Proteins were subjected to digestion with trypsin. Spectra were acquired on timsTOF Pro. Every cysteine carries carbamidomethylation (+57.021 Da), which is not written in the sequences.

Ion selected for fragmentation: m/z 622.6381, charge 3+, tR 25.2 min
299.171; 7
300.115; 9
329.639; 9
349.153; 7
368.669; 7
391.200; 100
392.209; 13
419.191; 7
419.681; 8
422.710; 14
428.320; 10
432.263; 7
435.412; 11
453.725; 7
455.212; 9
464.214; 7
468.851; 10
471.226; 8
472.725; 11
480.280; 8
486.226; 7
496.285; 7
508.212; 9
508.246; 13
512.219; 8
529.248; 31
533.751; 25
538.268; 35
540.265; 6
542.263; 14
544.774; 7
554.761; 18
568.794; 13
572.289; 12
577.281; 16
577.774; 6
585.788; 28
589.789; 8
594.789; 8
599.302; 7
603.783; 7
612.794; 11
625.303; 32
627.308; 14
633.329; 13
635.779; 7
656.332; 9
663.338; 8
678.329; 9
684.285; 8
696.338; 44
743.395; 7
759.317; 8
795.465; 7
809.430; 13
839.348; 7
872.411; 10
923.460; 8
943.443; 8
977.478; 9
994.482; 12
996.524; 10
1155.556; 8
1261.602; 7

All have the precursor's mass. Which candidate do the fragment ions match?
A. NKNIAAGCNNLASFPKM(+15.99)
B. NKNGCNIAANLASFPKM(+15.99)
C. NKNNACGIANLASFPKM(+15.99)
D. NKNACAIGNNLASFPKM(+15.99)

The answer is C.

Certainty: near certain, 99%
Annotation: {"299.171": "internal IAN", "391.200": "y3", "453.725": "y8-NH3++", "471.226": "b4", "529.248": "b10++", "538.268": "y4", "542.263": "b5", "577.281": "b11-NH3++", "585.788": "b11++", "612.794": "b12-NH3++", "625.303": "y5", "678.329": "y6-H2O", "684.285": "b6-H2O", "696.338": "y6", "759.317": "b7", "809.430": "y7", "872.411": "b8", "923.460": "y8", "943.443": "b9", "977.478": "y9-NH3"}